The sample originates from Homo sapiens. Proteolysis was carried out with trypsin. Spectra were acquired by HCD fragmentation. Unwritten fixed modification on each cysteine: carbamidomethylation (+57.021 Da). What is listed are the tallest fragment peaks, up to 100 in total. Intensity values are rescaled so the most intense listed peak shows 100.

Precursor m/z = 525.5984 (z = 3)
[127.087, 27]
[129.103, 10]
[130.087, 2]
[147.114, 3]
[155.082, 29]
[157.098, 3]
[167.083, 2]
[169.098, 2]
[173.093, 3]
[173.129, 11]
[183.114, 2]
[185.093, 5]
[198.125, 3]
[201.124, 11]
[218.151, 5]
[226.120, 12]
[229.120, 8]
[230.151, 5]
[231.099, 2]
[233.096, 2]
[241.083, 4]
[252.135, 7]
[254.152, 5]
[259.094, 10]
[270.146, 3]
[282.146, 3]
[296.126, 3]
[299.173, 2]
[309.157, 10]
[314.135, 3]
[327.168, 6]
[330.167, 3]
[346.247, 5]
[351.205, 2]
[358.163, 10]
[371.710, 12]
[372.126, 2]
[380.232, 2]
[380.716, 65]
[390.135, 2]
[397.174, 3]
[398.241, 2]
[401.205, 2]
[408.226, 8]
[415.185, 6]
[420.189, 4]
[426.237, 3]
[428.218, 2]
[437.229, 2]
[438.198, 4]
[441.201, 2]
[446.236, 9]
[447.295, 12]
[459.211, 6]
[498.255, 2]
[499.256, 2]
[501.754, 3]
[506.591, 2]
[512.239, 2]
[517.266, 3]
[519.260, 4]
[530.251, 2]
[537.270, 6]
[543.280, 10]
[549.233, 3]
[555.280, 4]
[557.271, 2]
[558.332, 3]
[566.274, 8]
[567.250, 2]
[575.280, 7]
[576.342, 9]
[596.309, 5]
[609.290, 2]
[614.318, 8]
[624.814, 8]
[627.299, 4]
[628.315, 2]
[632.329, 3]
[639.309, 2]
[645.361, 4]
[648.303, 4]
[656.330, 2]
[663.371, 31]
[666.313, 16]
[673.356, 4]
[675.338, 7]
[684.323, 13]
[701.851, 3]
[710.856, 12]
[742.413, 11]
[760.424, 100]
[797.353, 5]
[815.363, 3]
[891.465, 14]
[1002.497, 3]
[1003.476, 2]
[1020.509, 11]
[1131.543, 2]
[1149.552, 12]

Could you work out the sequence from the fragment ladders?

The precursor ion (m/z 525.5984, charge 3+) has a neutral mass of 1573.773 Da.

y ladder, read from the C-terminal end, beginning with water plus a proton (19.018):
y1 147.114: +128.096 = K
y2 218.151: +71.037 = A
y3 346.247: +128.096 = K
y4 447.295: +101.048 = T
y5 576.342: +129.047 = E
y6 663.371: +87.029 = S
y7 760.424: +97.053 = P
y8 891.465: +131.041 = M
y9 1020.509: +129.044 = E
y10 1149.552: +129.043 = E
Subtracting the last y ion from MH+: 425.23 = a stretch of undetermined residues

The b ions, taken from the N-terminus, build up from a proton (1.007):
b2 155.082: +154.075 = possibly G + P (order not shown)
b3 226.120: +71.038 = A
b4 327.168: +101.048 = T
b5 426.237: +99.069 = V
b6 555.280: +129.043 = E
b7 684.323: +129.043 = E
b8 815.363: +131.040 = M

Reading, N- to C-terminus: <gap 154.075>ATVEEMPSETKAK (unresolved stretches are given as masses).

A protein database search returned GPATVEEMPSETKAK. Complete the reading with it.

Gap 154.075 -> GP (154.074)
Peptide mass: 1573.766 Da (calculated).

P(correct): 99%
Peak assignments: 760.424 y7 | 380.716 y7^2 | 663.371 y6 | 155.082 b2 | 127.087 a2 | 666.313 b7-H2O | 891.465 y8 | 684.323 b7 | 710.856 y13^2 | 447.295 y4 | 371.710 y7-H2O^2 | 1149.552 y10 | 226.120 b3 | 742.413 y7-H2O | 1020.509 y9 | 201.124 y2-NH3 | 129.103 y1-H2O | 543.280 internal PSETK | 309.157 b4-H2O | 259.094 internal EE | 358.163 internal VEE | 576.342 y5 | 446.236 y8^2 | 614.318 internal PSETKA | 229.120 internal VE | 566.274 y10-H2O^2 | 408.226 b5-H2O | 624.814 y11^2 | 575.280 y10^2 | 675.338 y12^2 | 252.135 internal PAT-H2O | 537.270 b6-H2O | 415.185 internal PSET | 327.168 b4 | 459.211 internal TVEE | 218.151 y2 | 797.353 b8-H2O | 185.093 internal PS | 230.151 internal TK | 346.247 y3 | 627.299 internal PATVEE | 241.083 internal EE-H2O | 645.361 y6-H2O | 555.280 b6 | 314.135 internal PSE | 426.237 b5 | 330.167 internal TVE | 701.851 y13-H2O^2 | 296.126 internal PSE-H2O | 815.363 b8 | 147.114 y1 | 157.098 internal PS-CO | 198.125 a3 | 558.332 y5-H2O | 173.093 internal AT | 270.146 internal PAT | 1002.497 y9-H2O | 501.754 y9-H2O^2 | 390.135 internal EEM | 1131.543 y10-H2O | 506.591 y14^3 | 231.099 internal ET | 299.173 a4 | 167.083 internal PS-H2O | 401.205 internal ATVE | 656.330 a7 | 130.087 y1-NH3 | 398.241 a5 | 169.098 internal PA | 498.255 internal PATVE | 372.126 internal EEM-H2O | 1003.476 y9-NH3 | 437.229 y8-H2O^2